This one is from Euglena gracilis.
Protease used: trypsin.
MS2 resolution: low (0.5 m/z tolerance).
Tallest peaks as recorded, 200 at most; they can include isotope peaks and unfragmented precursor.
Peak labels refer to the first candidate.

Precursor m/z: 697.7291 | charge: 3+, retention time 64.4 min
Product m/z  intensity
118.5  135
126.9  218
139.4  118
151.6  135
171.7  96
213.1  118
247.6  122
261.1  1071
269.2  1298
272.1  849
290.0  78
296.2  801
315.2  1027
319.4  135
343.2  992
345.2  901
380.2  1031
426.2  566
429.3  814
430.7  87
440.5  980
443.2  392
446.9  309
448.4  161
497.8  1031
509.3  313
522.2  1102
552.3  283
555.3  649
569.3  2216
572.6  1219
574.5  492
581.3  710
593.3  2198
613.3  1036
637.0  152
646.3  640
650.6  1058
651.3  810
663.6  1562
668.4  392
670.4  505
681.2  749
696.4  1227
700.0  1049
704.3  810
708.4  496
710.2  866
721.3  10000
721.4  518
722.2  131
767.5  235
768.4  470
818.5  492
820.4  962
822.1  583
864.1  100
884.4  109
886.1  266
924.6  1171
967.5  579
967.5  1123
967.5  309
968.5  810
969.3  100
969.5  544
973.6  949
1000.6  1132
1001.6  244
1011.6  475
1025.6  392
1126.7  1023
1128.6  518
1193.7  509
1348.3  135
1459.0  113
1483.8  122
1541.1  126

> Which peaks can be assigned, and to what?
272.1 [b_3], 315.2 [a_4], 343.2 [b_4], 497.8 [b_10-H2O 2+ or b_10-NH3 2+], 522.2 [y_4], 552.3 [b_6-NH3], 569.3 [b_6], 593.3 [y_5], 646.3 [y_6-H2O], 668.4 [b_7], 704.3 [y_7-NH3], 721.3 [y_7], 818.5 [y_15 2+], 820.4 [y_8], 967.5 [y_9], 1011.6 [b_10], 1193.7 [y_11]

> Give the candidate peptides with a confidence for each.
SIAAILVTEILFVGAAEAFR 99%

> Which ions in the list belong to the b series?
b3, b4, b6, b7 and b10.